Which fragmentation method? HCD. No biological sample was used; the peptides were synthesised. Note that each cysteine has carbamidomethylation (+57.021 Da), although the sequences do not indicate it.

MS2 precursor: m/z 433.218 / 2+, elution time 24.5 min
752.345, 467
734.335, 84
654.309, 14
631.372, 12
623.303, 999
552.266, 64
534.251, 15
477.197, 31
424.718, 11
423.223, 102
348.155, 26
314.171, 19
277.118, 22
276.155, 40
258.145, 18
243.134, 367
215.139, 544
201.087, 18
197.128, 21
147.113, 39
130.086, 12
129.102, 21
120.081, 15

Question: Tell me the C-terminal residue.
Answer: Residue: lysine (K).

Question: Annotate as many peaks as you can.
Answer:
147.113  y1
276.155  y2
423.223  y3
552.266  y4
623.303  y5
752.345  y6
243.134  b2
314.171  b3
129.102  y1-H2O
130.086  y1-NH3
258.145  y2-H2O
534.251  y4-H2O
734.335  y6-H2O
215.139  a2
201.087  EA internal
277.118  EF internal
348.155  AEF internal
477.197  EAEF internal
120.081  imm(F)

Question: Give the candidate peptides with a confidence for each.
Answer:
* LEAEFEK	0.99

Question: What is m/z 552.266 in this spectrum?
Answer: You are looking at y4 at m/z 552.266, which corresponds to the last 4 residues (EFEK), charge 1+.

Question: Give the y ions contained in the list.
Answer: y1, y2, y3, y4, y5 and y6.

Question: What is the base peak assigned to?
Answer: The peak at m/z 623.303 belongs to y5, i.e. the last 5 residues (AEFEK), charge 1+.